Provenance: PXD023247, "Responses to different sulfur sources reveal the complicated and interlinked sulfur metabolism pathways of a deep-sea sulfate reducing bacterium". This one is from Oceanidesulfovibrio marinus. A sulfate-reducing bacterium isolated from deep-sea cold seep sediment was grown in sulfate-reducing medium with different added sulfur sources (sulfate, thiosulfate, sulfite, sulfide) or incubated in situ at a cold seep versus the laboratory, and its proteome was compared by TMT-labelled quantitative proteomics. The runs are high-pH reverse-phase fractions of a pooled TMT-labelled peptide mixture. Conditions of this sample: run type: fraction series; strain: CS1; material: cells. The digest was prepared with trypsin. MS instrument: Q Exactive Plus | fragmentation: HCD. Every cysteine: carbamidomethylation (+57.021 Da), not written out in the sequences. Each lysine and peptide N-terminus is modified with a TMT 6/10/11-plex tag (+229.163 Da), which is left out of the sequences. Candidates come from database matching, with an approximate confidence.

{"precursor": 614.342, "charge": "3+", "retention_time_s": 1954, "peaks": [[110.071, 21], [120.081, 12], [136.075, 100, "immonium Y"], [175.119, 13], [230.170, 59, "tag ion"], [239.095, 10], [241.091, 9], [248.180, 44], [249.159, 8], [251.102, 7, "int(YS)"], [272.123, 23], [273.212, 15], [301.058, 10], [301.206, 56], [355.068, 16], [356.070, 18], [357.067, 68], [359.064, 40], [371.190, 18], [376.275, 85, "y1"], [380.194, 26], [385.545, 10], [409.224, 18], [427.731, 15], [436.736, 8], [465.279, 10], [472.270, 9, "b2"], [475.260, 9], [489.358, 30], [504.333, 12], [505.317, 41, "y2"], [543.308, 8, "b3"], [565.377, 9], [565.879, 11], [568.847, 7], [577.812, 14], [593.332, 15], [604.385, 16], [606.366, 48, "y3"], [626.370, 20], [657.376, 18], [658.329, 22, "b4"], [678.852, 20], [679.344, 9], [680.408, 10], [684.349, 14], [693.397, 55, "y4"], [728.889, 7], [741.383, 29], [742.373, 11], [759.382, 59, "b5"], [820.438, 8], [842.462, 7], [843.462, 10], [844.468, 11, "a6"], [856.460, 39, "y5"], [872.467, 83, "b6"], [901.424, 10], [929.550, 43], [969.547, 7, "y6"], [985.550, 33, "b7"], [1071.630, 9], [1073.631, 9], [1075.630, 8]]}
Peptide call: NQADTLIYSTEK
Conf.: 0.99
Elemental formula: C75[13C]8H135N17[15N]2O27
Monoisotopic mass: 1839.9984 Da
Matched intensity: 44%
Cleavages seen: 10 of 11
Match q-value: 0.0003
Taxon: Oceanidesulfovibrio marinus
Observed mass: 1840.004 Da
Order not shown by the fragments: N1-Q2